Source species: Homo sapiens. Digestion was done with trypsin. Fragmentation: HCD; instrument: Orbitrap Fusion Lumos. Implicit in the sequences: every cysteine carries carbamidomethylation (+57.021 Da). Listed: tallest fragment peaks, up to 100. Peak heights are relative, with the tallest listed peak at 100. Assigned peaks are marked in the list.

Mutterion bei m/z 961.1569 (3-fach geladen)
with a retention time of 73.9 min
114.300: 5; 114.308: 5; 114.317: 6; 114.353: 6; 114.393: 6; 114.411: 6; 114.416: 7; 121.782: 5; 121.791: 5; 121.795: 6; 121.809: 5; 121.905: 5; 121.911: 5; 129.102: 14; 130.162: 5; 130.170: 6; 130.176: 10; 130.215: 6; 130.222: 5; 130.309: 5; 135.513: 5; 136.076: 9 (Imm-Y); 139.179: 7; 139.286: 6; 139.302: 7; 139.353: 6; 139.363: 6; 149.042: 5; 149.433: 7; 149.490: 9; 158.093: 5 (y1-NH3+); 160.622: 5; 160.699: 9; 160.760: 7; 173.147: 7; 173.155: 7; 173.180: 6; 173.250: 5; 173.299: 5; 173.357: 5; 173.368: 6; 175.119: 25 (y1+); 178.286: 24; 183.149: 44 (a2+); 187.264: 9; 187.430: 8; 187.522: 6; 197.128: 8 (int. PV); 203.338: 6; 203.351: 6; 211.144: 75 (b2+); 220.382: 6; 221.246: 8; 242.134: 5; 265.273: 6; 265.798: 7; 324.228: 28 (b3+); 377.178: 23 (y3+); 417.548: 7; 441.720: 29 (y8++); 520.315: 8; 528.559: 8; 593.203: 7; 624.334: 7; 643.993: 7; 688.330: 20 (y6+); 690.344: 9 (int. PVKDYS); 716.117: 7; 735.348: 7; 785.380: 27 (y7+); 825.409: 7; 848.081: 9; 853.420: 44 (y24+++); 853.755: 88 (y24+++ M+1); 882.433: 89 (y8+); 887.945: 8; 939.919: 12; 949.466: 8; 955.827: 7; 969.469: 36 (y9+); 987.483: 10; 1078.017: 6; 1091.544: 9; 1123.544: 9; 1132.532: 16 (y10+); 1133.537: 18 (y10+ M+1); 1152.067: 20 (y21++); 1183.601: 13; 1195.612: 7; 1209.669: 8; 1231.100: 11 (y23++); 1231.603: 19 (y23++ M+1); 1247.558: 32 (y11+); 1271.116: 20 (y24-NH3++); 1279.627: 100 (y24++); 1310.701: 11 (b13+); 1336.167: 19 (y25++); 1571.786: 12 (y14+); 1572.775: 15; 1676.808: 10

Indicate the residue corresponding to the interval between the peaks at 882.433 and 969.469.
A difference of 87.036 is observed; it matches serine (S), residue mass 87.032.

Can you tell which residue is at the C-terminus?
R (arginine).

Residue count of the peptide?
27 residues.

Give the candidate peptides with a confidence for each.
LPLPGTGPVEFTTPVKDYSPPPVDSDR - very strong